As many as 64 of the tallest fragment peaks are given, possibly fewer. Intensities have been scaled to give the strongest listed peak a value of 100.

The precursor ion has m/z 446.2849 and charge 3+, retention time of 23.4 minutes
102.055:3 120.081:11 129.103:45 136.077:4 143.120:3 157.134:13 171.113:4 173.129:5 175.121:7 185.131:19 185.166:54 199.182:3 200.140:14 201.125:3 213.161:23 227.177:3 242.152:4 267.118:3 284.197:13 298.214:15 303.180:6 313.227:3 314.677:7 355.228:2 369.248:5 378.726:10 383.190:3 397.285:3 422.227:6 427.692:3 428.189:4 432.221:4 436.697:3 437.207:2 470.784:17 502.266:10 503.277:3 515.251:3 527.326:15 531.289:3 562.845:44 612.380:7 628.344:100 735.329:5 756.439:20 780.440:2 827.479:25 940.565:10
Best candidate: LVALLAKPVEGAR
Confidence in the match: firm, 99%
Monoisotopic mass: 1335.8238 Da | Error: +6.8 ppm | Explained intensity: 78% | Observed mass: 1335.833 Da | Order taken from the database: G11-A12
Ions assigned: imm. E at 102.06, int. VA-CO at 143.12, int. AL-CO at 157.13, int. VA at 171.11, y1+ at 175.12, int. AL at 185.13, a2+ at 185.17, int. LL-CO at 199.18, int. AK at 200.14, b2+ at 213.16, int. LL at 227.18, b3+ at 284.20, int. ALL at 298.21, y3+ at 303.18, int. LAK at 313.23, y6++ at 314.68, y7++ at 378.73, b4+ at 397.29, y4+ at 432.22, y9++ at 470.78, y10++ at 527.33, y5+ at 531.29, y11++ at 562.85, y12++ at 612.38, y6+ at 628.34, y7+ at 756.44, y8+ at 827.48, y9+ at 940.57

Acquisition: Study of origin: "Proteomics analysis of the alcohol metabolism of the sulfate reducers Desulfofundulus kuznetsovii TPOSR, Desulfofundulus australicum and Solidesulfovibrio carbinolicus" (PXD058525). Proteolysis was carried out with trypsin. Instrument: Orbitrap Exploris 480; fragmentation: HCD.